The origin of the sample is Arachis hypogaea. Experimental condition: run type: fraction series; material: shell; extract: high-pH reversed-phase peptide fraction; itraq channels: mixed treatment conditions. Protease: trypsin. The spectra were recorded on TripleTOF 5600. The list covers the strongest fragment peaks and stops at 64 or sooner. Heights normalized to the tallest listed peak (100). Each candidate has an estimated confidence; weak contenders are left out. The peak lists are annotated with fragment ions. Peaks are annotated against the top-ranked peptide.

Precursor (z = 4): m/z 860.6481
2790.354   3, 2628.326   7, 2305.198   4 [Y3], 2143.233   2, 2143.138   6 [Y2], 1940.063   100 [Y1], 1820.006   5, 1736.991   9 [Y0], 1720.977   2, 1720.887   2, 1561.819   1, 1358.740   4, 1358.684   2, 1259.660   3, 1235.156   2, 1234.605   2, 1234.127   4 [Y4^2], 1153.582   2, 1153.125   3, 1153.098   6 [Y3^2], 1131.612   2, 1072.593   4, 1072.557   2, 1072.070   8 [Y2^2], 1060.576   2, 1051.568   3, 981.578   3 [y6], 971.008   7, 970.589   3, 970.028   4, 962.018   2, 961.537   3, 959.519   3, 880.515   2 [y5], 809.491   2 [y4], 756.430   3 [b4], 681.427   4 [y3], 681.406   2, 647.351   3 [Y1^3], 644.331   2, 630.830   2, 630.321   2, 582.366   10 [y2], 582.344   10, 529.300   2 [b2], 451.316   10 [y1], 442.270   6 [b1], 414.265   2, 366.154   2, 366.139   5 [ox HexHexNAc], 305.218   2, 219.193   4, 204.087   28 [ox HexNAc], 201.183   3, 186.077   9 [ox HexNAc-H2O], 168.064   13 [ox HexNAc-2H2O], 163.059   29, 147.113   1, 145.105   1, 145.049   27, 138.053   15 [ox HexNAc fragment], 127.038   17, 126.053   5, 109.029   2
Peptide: [iTRAQ8plex]-HSN[Glycan:HexNAc2Hex8]ITAQVMK[iTRAQ8plex] (prob. 90%)
Modifications: an iTRAQ 8-plex tag on the N-terminus, an N-glycan of composition HexNAc2Hex8 on N3 and an iTRAQ 8-plex tag on K10; Mass error: -1.3 ppm; Share of listed intensity explained: 58%; Bonds covered: 8 of 9; Precursor neutral mass: 3438.563 Da